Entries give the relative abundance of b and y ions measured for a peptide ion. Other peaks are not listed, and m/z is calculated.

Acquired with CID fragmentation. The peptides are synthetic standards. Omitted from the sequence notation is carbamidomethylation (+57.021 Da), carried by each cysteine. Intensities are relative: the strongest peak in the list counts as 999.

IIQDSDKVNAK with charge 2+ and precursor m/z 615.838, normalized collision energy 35
• (218.150 32) "y(2)"
• (227.175 147) "b(2)"
• (332.193 126) "y(3)"
• (355.234 105) "b(3)"
• (381.211 21) "y(7)^2"
• (431.261 105) "y(4)"
• (438.725 21) "y(8)^2"
• (470.261 95) "b(4)"
• (502.754 873) "y(9)^2"
• (542.785 42) "b(10)^2"
• (557.293 42) "b(5)"
• (559.356 999) "y(5)"
• (672.320 168) "b(6)"
• (674.383 105) "y(6)"
• (761.415 315) "y(7)"
• (800.415 42) "b(7)"
• (876.442 620) "y(8)"
• (899.483 116) "b(8)"
• (1004.501 589) "y(9)"
• (1013.526 95) "b(9)"
• (1084.563 137) "b(10)"
• (1117.585 21) "y(10)"

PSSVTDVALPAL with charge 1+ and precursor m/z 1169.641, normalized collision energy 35
• (472.240 30) "b(5)"
• (484.313 40) "y(5)"
• (583.381 10) "y(6)"
• (587.267 110) "b(6)"
• (686.336 140) "b(7)"
• (757.373 240) "b(8)"
• (799.456 10) "y(8)"
• (870.457 999) "b(9)"
• (967.509 40) "b(10)"
• (1038.547 180) "b(11)"

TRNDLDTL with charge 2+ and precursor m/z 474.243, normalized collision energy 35
• (233.150 300) "y(2)"
• (258.156 40) "b(2)"
• (348.177 100) "y(3)"
• (358.172 20) "b(6)^2"
• (372.199 20) "b(3)"
• (408.696 999) "b(7)^2"
• (461.261 10) "y(4)"
• (487.226 60) "b(4)"
• (600.310 320) "b(5)"
• (690.330 40) "y(6)"
• (715.337 519) "b(6)"
• (816.385 569) "b(7)"

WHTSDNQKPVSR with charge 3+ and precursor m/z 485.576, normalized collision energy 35
• (324.146 396) "b(2)"
• (414.738 245) "y(7)^2"
• (425.193 38) "b(3)"
• (458.272 490) "y(4)"
• (472.251 19) "y(8)^2"
• (515.767 94) "y(9)^2"
• (566.291 999) "y(10)^2"
• (586.367 38) "y(5)"
• (627.252 75) "b(5)"
• (634.821 94) "y(11)^2"
• (869.354 38) "b(7)"

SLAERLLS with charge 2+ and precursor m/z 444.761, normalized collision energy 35
• (201.123 320) "b(2)"
• (219.134 60) "y(2)"
• (272.160 70) "b(3)"
• (332.218 20) "y(3)"
• (335.698 60) "b(6)^2"
• (344.703 70) "y(6)^2"
• (392.240 999) "b(7)^2"
• (401.203 60) "b(4)"
• (488.319 60) "y(4)"
• (557.304 50) "b(5)"
• (617.362 150) "y(5)"
• (670.388 240) "b(6)"
• (688.399 919) "y(6)"
• (783.472 330) "b(7)"

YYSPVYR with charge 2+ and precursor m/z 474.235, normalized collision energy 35
• (175.119 70) "y(1)"
• (267.655 20) "y(4)^2"
• (311.171 30) "y(5)^2"
• (327.134 559) "b(2)"
• (338.182 20) "y(2)"
• (414.166 200) "b(3)"
• (437.251 30) "y(3)"
• (534.303 300) "y(4)"
• (610.287 10) "b(5)"
• (621.336 999) "y(5)"
• (773.350 60) "b(6)"
• (784.399 40) "y(6)"

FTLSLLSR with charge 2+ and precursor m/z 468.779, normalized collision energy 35
• (175.119 30) "y(1)"
• (249.123 360) "b(2)"
• (262.151 160) "y(2)"
• (344.721 300) "y(6)^2"
• (362.207 30) "b(3)"
• (375.235 320) "y(3)"
• (449.239 80) "b(4)"
• (488.319 170) "y(4)"
• (562.324 80) "b(5)"
• (575.351 460) "y(5)"
• (675.408 70) "b(6)"
• (688.435 999) "y(6)"
• (762.440 10) "b(7)"
• (789.483 70) "y(7)"

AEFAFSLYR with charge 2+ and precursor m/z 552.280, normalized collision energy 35
• (175.119 30) "y(1)"
• (201.087 280) "b(2)"
• (338.182 310) "y(2)"
• (348.155 330) "b(3)"
• (419.193 410) "b(4)"
• (451.266 180) "y(3)"
• (452.240 629) "y(7)^2"
• (516.761 50) "y(8)^2"
• (538.298 659) "y(4)"
• (566.261 300) "b(5)"
• (653.293 110) "b(6)"
• (685.367 989) "y(5)"
• (756.404 529) "y(6)"
• (766.377 140) "b(7)"
• (903.472 999) "y(7)"
• (929.440 60) "b(8)"

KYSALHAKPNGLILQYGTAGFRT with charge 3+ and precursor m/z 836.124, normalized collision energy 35
• (276.167 30) "y(2)"
• (292.166 40) "b(2)"
• (355.185 20) "y(7)^2"
• (379.198 20) "b(3)"
• (423.235 40) "y(3)"
• (450.235 60) "b(4)"
• (480.257 220) "y(4)"
• (500.746 20) "y(9)^2"
• (551.294 160) "y(5)"
• (555.806 20) "b(10)^2"
• (557.288 40) "y(10)^2"
• (563.319 150) "b(5)"
• (584.317 20) "b(11)^2"
• (613.830 40) "y(11)^2"
• (640.859 190) "b(12)^2"
• (652.341 190) "y(6)"
• (670.372 60) "y(12)^2"
• (697.401 450) "b(13)^2"
• (698.883 60) "y(13)^2"
• (700.378 230) "b(6)"
• (709.363 779) "y(7)"
• (753.943 859) "b(14)^2"
• (755.904 100) "y(14)^2"
• (771.415 360) "b(7)"
• (804.431 410) "y(15)^2"
• (817.972 739) "b(15)^2"
• (868.478 200) "y(16)^2"
• (872.426 909) "y(8)"
• (899.510 999) "b(8)"
• (903.997 130) "y(17)^2"
• (928.015 150) "b(17)^2"
• (972.526 430) "y(18)^2"
• (978.539 220) "b(18)^2"
• (996.562 70) "b(9)"
• (1000.485 659) "y(9)"
• (1014.057 380) "b(19)^2"
• (1029.068 120) "y(19)^2"
• (1042.568 130) "b(20)^2"
• (1064.587 110) "y(20)^2"
• (1108.103 380) "y(21)^2"
• (1110.605 50) "b(10)"
• (1113.569 769) "y(10)"
• (1116.102 120) "b(21)^2"
• (1167.627 40) "b(11)"
• (1189.634 170) "y(22)^2"
• (1194.153 130) "b(22)^2"
• (1226.653 200) "y(11)"
• (1280.711 50) "b(12)"
• (1339.737 20) "y(12)"
• (1393.795 50) "b(13)"
• (1396.758 20) "y(13)"
• (1506.879 40) "b(14)"
• (1607.854 40) "y(15)"